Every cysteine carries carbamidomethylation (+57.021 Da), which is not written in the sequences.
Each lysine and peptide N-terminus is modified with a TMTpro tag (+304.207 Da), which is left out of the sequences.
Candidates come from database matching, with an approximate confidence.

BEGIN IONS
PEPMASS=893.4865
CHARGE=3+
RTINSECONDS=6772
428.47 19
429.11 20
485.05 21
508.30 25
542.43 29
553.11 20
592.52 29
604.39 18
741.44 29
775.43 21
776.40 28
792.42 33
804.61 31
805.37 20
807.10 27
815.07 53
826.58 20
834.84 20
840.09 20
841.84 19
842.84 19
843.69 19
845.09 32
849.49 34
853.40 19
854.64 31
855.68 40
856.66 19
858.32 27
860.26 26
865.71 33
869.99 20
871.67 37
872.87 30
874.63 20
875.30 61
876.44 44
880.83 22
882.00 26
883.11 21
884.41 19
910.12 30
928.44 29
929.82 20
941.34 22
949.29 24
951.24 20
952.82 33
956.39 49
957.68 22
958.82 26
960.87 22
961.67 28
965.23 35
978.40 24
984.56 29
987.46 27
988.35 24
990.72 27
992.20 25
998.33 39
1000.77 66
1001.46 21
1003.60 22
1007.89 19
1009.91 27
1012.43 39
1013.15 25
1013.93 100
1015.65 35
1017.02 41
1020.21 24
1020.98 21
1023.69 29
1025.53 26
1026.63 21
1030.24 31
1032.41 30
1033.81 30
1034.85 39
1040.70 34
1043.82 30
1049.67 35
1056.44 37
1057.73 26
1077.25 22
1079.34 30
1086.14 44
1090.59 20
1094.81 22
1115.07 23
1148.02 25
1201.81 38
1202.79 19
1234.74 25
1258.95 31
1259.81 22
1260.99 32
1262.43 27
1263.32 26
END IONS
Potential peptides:
* EDLIWELLNQAQEHFGK: very likely
PTMs: only the fixed ones; Monoisotopic mass: 2677.4361 Da; Mass error: +0.6 ppm; Bond coverage: 7 of 16; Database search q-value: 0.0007; Protein: Serotransferrin (TF, P02787); Protein positions: 279-295; Protein's organism: Homo sapiens; Measured neutral mass: 2677.438 Da
Fragment assignments:
- 508.30: y2
- 775.43: b4
- 792.42: y4
- 952.82: y13^2
- 961.67: b5
- 1012.43: b14^2
- 1049.67: y6
- 1086.14: b15^2
- 1090.59: b6

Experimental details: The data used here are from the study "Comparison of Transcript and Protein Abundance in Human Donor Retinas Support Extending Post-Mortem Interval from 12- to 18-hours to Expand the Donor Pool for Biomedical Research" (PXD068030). This one is from Homo sapiens. Sample details: material: retina (macular punch inferior to fovea); mixed in multiplex: post-mortem interval 12 h and 18 h, 7 donors; fraction: high pH fraction 90% acetonitrile. Proteins were proteolysed with trypsin. Acquisition: CID on Orbitrap Eclipse. Fragment m/z values are accurate only to about 0.5.